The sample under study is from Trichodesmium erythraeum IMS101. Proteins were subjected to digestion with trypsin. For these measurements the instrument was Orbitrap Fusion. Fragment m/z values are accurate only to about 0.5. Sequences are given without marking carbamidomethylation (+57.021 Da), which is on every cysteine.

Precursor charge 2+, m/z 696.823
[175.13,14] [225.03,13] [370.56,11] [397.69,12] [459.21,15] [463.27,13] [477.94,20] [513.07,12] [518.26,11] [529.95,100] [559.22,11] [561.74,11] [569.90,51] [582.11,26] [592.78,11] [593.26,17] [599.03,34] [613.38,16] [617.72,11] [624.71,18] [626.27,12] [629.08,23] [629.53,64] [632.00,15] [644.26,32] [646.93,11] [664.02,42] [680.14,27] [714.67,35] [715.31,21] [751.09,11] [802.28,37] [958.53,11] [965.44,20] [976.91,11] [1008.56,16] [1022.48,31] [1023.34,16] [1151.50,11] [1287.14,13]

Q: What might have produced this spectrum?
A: IGAEGYSAPEQDR
Posterior probability: 99%
Next best: none

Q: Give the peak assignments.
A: 175.13 y(1), 626.27 y(5)-18, 644.26 y(5), 715.31 y(6), 802.28 y(7), 965.44 y(8), 1022.48 y(9), 1023.34 y(9) iso1, 1151.50 y(10)

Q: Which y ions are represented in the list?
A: y1, y5, y6, y7, y8, y9 and y10.

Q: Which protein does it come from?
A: Serine/threonine protein kinase with FHA domain (Tery_0621, Q118L1), residues 315 to 327.

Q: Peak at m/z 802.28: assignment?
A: m/z 802.28 is labelled y(7), which refers to the last 7 residues (SAPEQDR), charge 1+.

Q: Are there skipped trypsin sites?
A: None.